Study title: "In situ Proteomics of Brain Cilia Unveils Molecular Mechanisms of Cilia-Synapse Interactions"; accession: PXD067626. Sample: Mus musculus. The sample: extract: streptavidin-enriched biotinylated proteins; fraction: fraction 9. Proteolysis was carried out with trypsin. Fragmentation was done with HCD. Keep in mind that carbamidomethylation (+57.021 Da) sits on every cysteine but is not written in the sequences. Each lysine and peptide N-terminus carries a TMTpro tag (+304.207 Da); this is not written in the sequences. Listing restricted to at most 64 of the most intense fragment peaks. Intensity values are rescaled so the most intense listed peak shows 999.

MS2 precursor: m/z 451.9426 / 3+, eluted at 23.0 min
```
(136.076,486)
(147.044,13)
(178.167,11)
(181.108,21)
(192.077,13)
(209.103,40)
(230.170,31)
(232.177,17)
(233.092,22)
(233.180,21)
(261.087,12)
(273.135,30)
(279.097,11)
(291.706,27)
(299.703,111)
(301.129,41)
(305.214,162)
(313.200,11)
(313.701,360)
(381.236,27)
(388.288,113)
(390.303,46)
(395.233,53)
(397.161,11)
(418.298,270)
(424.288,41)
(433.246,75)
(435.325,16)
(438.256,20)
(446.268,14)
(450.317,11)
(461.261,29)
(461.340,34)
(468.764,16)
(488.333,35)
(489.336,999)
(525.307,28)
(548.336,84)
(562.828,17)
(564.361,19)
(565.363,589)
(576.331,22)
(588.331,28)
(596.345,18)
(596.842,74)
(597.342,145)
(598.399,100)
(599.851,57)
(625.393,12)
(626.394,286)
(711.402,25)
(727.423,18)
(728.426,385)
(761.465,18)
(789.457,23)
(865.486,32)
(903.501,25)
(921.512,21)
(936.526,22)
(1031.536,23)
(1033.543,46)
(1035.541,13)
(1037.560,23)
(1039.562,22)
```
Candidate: LFHSGGK
Certainty: 55%
Matched peaks: 565.363 b2 | 418.298 b1 | 305.214 intact tag | 548.336 y3-NH3 | 395.233 b4^2 | 390.303 a1 | 903.501 b6 | 789.457 b4 | 936.526 y6 | 761.465 a4 | 468.764 y6^2 | 446.268 p-NH3^3